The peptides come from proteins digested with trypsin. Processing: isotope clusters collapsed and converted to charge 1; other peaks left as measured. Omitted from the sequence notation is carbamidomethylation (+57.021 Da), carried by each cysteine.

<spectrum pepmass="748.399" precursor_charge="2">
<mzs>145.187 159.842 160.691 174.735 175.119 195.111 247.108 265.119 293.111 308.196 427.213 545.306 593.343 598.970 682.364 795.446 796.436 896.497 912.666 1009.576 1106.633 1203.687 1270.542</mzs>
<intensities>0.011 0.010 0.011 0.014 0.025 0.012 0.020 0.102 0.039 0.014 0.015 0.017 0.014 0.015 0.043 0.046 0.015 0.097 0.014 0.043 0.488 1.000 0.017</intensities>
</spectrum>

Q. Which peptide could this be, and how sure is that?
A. EYPPLTLHELQR (99%)

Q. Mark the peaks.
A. 175.119 is y_1, 195.111 is internal PP, 265.119 is a_2, 293.111 is b_2, 308.196 is internal PPL, 545.306 is y_4, 593.343 is y_10-H2O++, 682.364 is y_5, 795.446 is y_6, 896.497 is y_7, 1009.576 is y_8, 1106.633 is y_9, 1203.687 is y_10

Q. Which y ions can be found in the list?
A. y1, y4, y5, y6, y7, y8, y9 and y10.

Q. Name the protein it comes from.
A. Large ribosomal subunit protein uL15m (LOC113493479, A0A7E5VG64, Trichoplusia ni), residues 90 to 101.

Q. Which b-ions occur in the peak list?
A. b2.